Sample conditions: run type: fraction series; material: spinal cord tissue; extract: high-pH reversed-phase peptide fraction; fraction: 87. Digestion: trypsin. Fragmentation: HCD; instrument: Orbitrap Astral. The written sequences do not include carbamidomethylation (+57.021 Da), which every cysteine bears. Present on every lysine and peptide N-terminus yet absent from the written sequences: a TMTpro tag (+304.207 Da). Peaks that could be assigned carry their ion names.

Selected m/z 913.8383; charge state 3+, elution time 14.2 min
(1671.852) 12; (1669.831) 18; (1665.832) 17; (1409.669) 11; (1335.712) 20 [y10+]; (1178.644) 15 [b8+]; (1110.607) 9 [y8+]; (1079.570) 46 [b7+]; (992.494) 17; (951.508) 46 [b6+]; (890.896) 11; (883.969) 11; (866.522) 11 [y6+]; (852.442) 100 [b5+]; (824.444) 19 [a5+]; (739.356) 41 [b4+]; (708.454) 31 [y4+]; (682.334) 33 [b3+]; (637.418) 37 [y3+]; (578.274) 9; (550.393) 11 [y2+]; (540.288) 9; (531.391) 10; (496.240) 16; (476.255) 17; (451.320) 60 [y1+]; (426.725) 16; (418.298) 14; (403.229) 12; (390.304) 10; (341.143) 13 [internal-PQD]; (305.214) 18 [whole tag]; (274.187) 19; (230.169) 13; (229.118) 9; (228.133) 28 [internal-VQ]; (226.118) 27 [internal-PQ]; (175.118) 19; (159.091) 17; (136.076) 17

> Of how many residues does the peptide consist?
Residue count: 20.

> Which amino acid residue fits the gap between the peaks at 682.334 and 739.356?
A difference of 57.022 is observed; it matches glycine (G), residue mass 57.021.

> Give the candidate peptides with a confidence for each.
  DFDGLVQVIIPQDESAASVK (99%)

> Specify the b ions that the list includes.
b3, b4, b5, b6, b7 and b8.

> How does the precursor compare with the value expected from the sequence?
The deviation from the calculated m/z of 913.8402 is -2.1 ppm.